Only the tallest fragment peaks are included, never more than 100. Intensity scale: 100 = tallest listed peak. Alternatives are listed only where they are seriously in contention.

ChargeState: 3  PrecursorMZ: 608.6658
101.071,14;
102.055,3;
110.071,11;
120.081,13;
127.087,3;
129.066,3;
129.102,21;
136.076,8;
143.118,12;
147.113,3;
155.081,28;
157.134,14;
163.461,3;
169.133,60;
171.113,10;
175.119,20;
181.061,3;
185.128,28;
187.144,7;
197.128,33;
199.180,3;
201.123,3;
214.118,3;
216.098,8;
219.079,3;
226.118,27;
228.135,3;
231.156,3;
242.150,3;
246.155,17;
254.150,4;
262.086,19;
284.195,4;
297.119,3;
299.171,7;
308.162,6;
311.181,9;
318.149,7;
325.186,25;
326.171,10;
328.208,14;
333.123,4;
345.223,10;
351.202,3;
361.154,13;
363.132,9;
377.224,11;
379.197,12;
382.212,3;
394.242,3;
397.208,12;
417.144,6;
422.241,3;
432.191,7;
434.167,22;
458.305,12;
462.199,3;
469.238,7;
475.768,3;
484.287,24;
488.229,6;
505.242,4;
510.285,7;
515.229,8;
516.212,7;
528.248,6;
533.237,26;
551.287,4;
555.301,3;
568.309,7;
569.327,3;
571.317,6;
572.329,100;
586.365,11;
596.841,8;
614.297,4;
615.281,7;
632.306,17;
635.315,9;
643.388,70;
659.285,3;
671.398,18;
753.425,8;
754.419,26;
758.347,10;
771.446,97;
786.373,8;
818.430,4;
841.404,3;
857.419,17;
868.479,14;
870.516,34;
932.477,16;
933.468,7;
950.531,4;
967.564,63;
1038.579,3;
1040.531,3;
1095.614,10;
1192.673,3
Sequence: TNM(ox)AVVPGAPVQGQLVAR
ID confidence: very strong, 99%
Not ruled out: nothing close
Molecular formula: C78H134N24O24S
Error: +1.8 ppm
Matched intensity: 65%
Bond coverage: 16 of 17
Order not fixed by the main ion series: T1-N2
Fragment matches:
| m/z | ion |
|---|---|
| 175.119 | y1+ |
| 246.155 | y2+ |
| 345.223 | y3+ |
| 458.305 | y4+ |
| 586.365 | y5+ |
| 643.388 | y6+ |
| 771.446 | y7+ |
| 870.516 | y8+ |
| 967.564 | y9+ |
| 484.287 | y9++ |
| 1095.614 | y11+ |
| 1192.673 | y12+ |
| 596.841 | y12++ |
| 216.098 | b2+ |
| 363.132 | b3+ |
| 434.167 | b4+ |
| 533.237 | b5+ |
| 632.306 | b6+ |
| 786.373 | b8+ |
| 857.419 | b9+ |
| 754.419 | y7-NH3+ |
| 950.531 | y9-NH3+ |
| 475.768 | y9-NH3++ |
| 417.144 | b4-NH3+ |
| 469.238 | b5-CH4SO+ |
| 515.229 | b5-H2O+ |
| 516.212 | b5-NH3+ |
| 568.309 | b6-CH4SO+ |
| 614.297 | b6-H2O+ |
| 615.281 | b6-NH3+ |
| 505.242 | a5+ |
| 127.087 | internal PG-CO |
| 129.066 | internal GA |
| 143.118 | internal AV-CO |
| 155.081 | internal PG |
| 169.133 | internal VP-CO |
| 171.113 | internal AV |
| 197.128 | internal VP |
| 219.079 | internal M(ox)A |
| 226.118 | internal PGA |
| 228.135 | internal VQ |
| 242.150 | internal QL |
| 254.150 | internal VPG |
| 262.086 | internal NM(ox) |
| 284.195 | internal LVA |
| 299.171 | internal GQL |
| 318.149 | internal M(ox)AV |
| 325.186 | internal PVQ |
| 333.123 | internal NM(ox)A |
| 422.241 | internal PGAPV |
| 432.191 | internal NM(ox)AV |
| 101.071 | Q immonium |

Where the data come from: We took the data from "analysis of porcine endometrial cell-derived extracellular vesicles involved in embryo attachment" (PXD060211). Biological source: Sus scrofa domesticus. EVs isolated from serum-free conditioned medium of primary endometrial cells; proteins separated by 12.5% SDS-PAGE, in-gel trypsin digestion; nano-RP C18 LC (100 min gradient) on Q Exactive Plus, DDA; emPAI quantification. Recorded for this sample: strain: primary endometrial cells; material: extracellular vesicles from cell culture medium; medium: DMEM without fetal bovine serum. Protease for the digest: trypsin.